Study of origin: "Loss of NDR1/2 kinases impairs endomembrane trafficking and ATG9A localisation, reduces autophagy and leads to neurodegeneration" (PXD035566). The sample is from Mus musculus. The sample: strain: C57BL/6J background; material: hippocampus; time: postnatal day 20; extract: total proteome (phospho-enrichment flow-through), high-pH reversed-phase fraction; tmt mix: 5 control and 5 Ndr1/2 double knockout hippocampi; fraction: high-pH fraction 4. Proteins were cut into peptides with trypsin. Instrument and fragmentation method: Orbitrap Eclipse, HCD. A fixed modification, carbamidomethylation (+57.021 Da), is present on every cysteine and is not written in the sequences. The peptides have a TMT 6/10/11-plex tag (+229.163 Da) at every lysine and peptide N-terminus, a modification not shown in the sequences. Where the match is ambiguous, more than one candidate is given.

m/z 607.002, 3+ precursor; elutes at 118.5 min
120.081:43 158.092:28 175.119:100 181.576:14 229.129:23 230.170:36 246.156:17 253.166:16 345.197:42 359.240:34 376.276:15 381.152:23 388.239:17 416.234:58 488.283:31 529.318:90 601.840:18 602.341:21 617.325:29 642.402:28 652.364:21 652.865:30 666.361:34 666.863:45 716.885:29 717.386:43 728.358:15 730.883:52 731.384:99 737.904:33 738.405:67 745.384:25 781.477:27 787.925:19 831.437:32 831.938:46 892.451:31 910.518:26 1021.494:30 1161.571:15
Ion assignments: imm. F at 120.081, y1-NH3 at 158.092, y1 at 175.119, y2-NH3 at 229.129, tag ion at 230.170, y2 at 246.156, b1 at 345.197, y3 at 359.240, a2 at 388.239, b2 at 416.234, y4 at 488.283, b3 at 529.318, b8(2+) at 601.840, b8(2+)+i at 602.341, y5 at 617.325, b4 at 642.402, b9(2+) at 666.361, b9(2+)+i at 666.863, y6-NH3 at 728.358, b10(2+) at 730.883, y12(2+) at 737.904, y6 at 745.384, b5-NH3 at 781.477, y7 at 892.451, b6-NH3 at 910.518, y8 at 1021.494
Putative peptide: DALLREFQEEIAR
Confidence in the match: 0.99
Modified residues: only the fixed ones; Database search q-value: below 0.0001; Source protein: Kinesin-like protein KIF3B (Kif3b, Q61771); Protein positions: 352-364; Observed mass: 1817.984 Da; Residues the ladder does not order: none